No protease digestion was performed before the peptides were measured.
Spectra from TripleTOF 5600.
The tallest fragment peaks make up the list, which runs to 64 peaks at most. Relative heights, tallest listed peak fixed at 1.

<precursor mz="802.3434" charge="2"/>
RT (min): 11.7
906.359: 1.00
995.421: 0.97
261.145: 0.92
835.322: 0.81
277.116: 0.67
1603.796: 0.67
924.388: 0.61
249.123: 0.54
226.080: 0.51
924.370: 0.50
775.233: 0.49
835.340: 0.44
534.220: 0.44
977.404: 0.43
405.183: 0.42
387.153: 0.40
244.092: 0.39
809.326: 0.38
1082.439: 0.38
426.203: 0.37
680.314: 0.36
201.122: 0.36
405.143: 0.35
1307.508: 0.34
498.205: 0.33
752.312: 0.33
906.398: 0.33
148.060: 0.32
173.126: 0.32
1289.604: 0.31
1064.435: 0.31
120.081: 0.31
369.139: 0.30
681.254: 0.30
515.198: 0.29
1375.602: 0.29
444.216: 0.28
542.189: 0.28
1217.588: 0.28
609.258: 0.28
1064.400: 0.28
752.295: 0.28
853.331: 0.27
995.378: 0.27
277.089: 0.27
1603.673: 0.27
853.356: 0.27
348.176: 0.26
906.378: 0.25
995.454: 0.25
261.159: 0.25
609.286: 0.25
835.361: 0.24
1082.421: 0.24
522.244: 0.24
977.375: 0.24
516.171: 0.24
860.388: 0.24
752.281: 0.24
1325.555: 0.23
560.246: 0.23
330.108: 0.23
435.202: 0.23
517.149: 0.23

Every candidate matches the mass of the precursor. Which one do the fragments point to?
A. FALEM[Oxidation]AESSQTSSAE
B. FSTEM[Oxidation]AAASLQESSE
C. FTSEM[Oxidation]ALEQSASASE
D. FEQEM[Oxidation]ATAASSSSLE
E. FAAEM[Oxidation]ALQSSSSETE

FEQEM[Oxidation]ATAASSSSLE, listed as D.

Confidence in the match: firm
Marked peaks: 906.359 (b8-H2O+), 995.421 (b9+), 261.145 (y2+), 835.322 (b7-H2O+), 277.116 (b2+), 249.123 (a2+), 924.370 (b8+), 534.220 (b4+), 977.404 (b9-H2O+), 405.183 (b3+), 387.153 (int(EQE)), 1082.439 (b10+), 680.314 (y7+), 201.122 (int(SL)), 405.143 (int(QEM[Oxidation])), 148.060 (y1+), 1064.435 (b10-H2O+), 120.081 (imm F), 369.139 (int(EQE-H2O)), 681.254 (b5+), 752.295 (b6+), 853.331 (b7+), 1603.673 (parent+), 348.176 (y3+), 522.244 (y5+), 1325.555 (b13-H2O+), 435.202 (y4+)